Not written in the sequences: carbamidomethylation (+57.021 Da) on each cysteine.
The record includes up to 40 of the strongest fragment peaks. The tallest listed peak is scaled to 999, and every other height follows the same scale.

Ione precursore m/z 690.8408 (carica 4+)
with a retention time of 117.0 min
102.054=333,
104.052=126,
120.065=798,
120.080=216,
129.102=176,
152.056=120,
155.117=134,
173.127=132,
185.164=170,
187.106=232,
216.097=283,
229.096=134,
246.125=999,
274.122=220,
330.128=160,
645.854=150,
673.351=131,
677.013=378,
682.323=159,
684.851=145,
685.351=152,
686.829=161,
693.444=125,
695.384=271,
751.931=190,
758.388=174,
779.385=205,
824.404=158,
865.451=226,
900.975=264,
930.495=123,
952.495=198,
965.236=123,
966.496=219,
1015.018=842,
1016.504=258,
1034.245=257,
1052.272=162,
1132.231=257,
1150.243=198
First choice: CITNNEPMATLFHVVDKENCVIR
Probability correct: 0.90
Competing matches: -
Modified residues: only the fixed ones | Calculated monoisotopic mass: 2759.3193 Da | Precursor error: +5.3 ppm | Share of listed intensity explained: 44% | Precursor neutral mass: 2759.334 Da | Residues whose order the peaks leave open: C1-I2, T3-E6, T10-L11, H13-R23
Annotated peaks:
102.054=333 E immonium,
104.052=126 M immonium,
120.065=798 ?,
120.080=216 F immonium,
129.102=176 ?,
152.056=120 ?,
155.117=134 ?,
173.127=132 ?,
185.164=170 ?,
187.106=232 ?,
216.097=283 ?,
229.096=134 ?,
246.125=999 a2,
274.122=220 b2,
330.128=160 ?,
645.854=150 ?,
673.351=131 ?,
677.013=378 y17³⁺,
682.323=159 ?,
684.851=145 y11²⁺,
685.351=152 y11²⁺ isotope,
686.829=161 ?,
693.444=125 ?,
695.384=271 ?,
751.931=190 ?,
758.388=174 y12²⁺,
779.385=205 ?,
824.404=158 ?,
865.451=226 y14²⁺,
900.975=264 y15²⁺,
930.495=123 ?,
952.495=198 ?,
965.236=123 ?,
966.496=219 y16²⁺,
1015.018=842 y17²⁺,
1016.504=258 ?,
1034.245=257 ?,
1052.272=162 ?,
1132.231=257 ?,
1150.243=198 ?

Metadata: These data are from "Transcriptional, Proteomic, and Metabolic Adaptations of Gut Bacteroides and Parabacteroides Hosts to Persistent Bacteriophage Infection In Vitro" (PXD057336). Digestion was done with trypsin. Mass spectrometer Orbitrap Exploris 480, fragmentation HCD.